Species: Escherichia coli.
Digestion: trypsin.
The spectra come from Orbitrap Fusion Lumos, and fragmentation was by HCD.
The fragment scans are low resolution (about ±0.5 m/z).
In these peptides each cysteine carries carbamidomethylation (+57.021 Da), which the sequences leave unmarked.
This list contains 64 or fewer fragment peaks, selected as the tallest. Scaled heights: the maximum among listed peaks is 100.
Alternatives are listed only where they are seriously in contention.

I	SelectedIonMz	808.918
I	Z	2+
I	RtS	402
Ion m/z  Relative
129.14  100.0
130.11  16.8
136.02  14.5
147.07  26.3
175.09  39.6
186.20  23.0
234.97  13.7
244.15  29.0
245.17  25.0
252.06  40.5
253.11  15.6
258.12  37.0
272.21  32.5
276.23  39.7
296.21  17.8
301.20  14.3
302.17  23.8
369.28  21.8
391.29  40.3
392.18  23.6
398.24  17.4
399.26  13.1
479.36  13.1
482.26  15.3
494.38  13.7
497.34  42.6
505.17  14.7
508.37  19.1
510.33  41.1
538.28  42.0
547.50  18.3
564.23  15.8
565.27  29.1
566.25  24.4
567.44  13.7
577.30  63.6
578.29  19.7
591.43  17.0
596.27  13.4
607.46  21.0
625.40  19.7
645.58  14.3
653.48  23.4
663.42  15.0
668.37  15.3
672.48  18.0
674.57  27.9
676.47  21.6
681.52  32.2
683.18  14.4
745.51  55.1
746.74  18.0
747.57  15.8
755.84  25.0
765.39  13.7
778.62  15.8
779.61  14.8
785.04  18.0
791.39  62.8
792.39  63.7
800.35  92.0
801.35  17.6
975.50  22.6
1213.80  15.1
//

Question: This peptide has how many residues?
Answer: The peptide is 15 residues long.

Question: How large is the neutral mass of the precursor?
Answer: Mass (neutral) 1615.821 Da, computed as (m/z − 1.00728) × 2.

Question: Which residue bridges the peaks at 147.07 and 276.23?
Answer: Taking the difference yields 129.16, in agreement with glutamate (E), residue mass 129.04.

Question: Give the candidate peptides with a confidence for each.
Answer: QGKTQVNNAVSVDEK 99%

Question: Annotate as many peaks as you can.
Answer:
  129.14 y1-H2O
  800.35 precursor-H2O^2+
  577.30 y5
  391.29 y3
  276.23 y2
  147.07 y1
  186.20 b2
  975.50 y9
  676.47 y6
  578.29 y5 M+1
  625.40 b6-NH3
  296.21 b3-H2O
  398.24 b4-NH3

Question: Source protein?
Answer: PTS system mannose-specific EIIAB component (manX, P69799), residues 272 to 286.

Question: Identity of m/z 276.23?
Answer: m/z 276.23 is identified as y2, representing the last 2 residues (EK), charge 1+.

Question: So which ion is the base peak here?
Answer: It is y1-H2O at m/z 129.14: the last residue (K), charge 1+ after loss of water.

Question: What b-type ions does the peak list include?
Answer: b2.